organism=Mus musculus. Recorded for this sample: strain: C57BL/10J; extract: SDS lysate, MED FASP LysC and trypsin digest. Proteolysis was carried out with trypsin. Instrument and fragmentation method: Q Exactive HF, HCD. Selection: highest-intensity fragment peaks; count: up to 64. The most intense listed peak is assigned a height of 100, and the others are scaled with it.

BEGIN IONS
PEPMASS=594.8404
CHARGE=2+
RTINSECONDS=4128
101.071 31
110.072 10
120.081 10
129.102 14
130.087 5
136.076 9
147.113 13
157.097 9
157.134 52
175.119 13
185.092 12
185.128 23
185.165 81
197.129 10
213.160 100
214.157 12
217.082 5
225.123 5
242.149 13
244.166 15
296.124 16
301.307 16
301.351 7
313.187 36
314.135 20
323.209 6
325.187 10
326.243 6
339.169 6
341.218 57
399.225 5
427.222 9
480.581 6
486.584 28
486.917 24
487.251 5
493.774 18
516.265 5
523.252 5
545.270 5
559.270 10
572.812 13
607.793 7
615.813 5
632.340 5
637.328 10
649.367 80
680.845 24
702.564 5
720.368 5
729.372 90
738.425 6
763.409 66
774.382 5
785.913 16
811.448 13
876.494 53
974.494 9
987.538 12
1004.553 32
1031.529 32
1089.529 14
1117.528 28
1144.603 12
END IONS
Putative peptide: AIQLNPTYIR (0.99)
PTMs: none | Monoisotopic mass: 1187.6663 Da | Precursor error: -0.0 ppm | Measured neutral mass: 1187.666 Da
Ion assignments: 175.12: y1+, 649.37: y5+, 325.19: y5++, 763.41: y6+, 876.49: y7+, 1004.55: y8+, 185.13: b2+, 313.19: b3+, 632.34: y5-NH3+, 493.77: y8-H2O++, 157.13: a2+, 101.07: imm Q, 136.08: imm Y
Probably co-isolated: LVIPSELGYGERGAPPK (3+, m/z 595.00): 147.11: y1+, 213.16: b2+, 244.17: y2+, 326.24: b3+, 341.22: y3+, 811.45: y8+, 1031.53: y10+